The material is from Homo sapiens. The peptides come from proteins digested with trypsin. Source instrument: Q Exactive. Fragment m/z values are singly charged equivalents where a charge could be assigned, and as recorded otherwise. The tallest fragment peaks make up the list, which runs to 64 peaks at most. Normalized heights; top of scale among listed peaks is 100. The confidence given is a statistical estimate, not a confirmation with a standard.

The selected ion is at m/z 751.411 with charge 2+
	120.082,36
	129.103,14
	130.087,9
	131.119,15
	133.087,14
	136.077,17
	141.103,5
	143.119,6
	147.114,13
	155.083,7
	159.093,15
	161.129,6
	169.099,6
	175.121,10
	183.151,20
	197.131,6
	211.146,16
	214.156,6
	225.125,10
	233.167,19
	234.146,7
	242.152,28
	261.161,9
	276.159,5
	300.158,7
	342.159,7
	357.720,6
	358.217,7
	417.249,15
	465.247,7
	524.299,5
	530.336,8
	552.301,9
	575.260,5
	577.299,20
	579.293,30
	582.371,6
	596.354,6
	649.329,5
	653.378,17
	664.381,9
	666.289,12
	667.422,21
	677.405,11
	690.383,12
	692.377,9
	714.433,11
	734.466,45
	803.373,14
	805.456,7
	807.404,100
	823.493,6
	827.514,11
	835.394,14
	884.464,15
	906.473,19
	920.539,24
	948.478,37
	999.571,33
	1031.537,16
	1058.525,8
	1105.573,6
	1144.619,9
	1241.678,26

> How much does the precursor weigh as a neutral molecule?
Multiplying (m/z − 1.00728) by 2 gives a neutral mass of 1500.807 Da.

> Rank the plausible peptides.
- FLPLFGHIGGTQSK (99%)

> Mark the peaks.
ion	m/z
immonium F	120.08
y1-18	129.10
y1-17	130.09
y1	147.11
a2	233.17
y2	234.15
b2	261.16
FGH internal	342.16
b3	358.22
PLFGH internal	552.30
y6	577.30
y7	690.38
y9	884.46
y10	1031.54
y11	1144.62
y12	1241.68